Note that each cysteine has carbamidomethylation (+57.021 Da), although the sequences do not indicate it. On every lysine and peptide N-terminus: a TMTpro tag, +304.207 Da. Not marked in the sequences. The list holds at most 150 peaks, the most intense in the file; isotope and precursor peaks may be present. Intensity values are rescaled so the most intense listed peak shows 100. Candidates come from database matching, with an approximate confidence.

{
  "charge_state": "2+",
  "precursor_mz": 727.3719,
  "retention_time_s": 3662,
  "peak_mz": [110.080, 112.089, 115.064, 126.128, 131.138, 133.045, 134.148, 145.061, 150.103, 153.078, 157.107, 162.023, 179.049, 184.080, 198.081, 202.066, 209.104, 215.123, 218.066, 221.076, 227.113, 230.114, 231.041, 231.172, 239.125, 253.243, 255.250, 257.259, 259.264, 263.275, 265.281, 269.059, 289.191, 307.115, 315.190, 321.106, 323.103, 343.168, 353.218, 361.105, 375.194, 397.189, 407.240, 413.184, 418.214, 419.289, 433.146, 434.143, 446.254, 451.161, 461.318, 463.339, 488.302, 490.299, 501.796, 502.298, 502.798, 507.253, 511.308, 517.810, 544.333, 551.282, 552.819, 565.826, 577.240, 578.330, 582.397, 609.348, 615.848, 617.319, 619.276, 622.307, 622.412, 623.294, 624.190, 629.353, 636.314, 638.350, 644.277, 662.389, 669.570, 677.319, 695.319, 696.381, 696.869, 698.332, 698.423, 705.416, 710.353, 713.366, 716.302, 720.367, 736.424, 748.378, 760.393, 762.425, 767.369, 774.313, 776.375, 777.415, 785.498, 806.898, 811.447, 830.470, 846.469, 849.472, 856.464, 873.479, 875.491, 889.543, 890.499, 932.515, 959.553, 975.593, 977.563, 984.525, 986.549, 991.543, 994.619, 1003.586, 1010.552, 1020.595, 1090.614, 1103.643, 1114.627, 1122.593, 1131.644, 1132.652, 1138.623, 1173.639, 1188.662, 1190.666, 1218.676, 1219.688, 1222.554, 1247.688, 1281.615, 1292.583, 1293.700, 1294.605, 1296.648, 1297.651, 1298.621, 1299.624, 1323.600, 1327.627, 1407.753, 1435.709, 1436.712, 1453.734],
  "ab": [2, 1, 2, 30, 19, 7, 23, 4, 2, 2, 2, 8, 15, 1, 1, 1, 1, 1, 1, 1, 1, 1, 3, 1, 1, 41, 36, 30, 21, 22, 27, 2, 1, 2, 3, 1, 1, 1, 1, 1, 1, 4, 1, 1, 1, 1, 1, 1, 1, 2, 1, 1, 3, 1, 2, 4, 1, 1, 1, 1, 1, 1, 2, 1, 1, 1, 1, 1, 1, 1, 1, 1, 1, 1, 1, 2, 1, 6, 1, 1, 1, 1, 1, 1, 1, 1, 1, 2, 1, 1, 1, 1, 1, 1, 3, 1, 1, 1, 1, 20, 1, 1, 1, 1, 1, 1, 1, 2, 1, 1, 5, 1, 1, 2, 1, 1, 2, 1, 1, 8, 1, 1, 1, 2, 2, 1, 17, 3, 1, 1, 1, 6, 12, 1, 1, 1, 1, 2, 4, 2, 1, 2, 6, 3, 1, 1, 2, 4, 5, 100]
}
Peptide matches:
- RSGGDILQSGC - very high, 99%
Molecular formula: C52[13C]7H101N17[15N]2O21S
Calculated mass: 1452.7316 Da
Bonds covered: 8 of 10
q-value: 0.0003
Order not shown by the fragments: S2-G4
Labelled peaks: reporter (126.128) | reporter (131.138) | reporter (134.148) | y1 (179.049) | y3 (323.103) | y4-H2O (433.146) | y4 (451.161) | b1 (461.318) | b7++ (502.298) | b7++ 13C (502.798) | b10-H2O++ (629.353) | b10++ (638.350) | b4 (662.389) | y6 (677.319) | b5-NH3 (760.393) | b5 (777.415) | b6-NH3 (873.479) | b6 (890.499) | a7 (975.593) | b7-NH3 (986.549) | b7 (1003.586) | a8 (1103.643) | b8-NH3 (1114.627) | b8 (1131.644) | b8 13C (1132.652) | b9 (1218.676) | b9 13C (1219.688) | precursor (1453.734)

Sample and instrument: The material is from Cricetulus griseus. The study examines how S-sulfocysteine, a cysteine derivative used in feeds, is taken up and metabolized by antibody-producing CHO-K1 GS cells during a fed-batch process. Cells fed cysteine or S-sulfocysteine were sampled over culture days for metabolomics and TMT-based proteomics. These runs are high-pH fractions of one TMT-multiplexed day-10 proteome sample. Sample details: run type: fraction series; strain: CHO-K1 GS; material: cells; extract: tryptic peptides, high pH reversed-phase fraction; fraction: fraction 2. The proteins underwent trypsin digestion. Instrument: timsTOF Pro.